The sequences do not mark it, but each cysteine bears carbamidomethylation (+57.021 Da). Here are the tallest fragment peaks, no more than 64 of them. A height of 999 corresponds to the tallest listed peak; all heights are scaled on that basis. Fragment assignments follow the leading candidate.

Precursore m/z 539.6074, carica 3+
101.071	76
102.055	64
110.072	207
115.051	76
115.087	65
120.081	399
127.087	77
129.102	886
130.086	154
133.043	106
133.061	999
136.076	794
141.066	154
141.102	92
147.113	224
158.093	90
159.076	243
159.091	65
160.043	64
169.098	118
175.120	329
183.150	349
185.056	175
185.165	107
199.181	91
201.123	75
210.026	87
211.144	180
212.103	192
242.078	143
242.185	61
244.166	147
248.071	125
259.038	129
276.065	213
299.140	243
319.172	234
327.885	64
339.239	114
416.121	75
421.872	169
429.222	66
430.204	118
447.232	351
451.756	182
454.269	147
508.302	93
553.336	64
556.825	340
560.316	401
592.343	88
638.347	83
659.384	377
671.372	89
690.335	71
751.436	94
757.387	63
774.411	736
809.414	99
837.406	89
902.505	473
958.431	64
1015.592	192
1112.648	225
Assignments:
y1 +R	175.12
y3 +GS	319.17
y4 +Q	447.23
y5 +L	560.32
y6 +V	659.38
y7 +D	774.41
y8 +K	902.51
y8²⁺	451.76
y9 +L	1015.59
y9²⁺	508.30
y10 +P	1112.65
y10²⁺	556.83
y11²⁺ +A	592.34
b2 +DC	276.07
b9	958.43
y1-NH3	158.09
y4-H2O	429.22
y4-NH3	430.20
y7-NH3	757.39
b4-H2O	416.12
a2	248.07
internal-PLK	339.24
internal-PLKD	454.27
internal-PLKDV	553.34
imm. Q	101.07
imm. C(cam)	133.04
Putative peptide: DCGTAPLKDVLQGSR (almost certain)
Theoretical neutral mass: 1615.7988 Da
Intensity explained: 42%
Backbone bonds with an ion: 11 of 14
Protein: Transmembrane protease serine 12 (TMPRSS12, Q86WS5)
Taxon: Homo sapiens
Residues the ladder does not order: D1-C2, G3-T4, G13-S14

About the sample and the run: Organism(s): Homo sapiens. Conditions of this sample: material: ejaculated spermatozoa. The fragmentation method was HCD.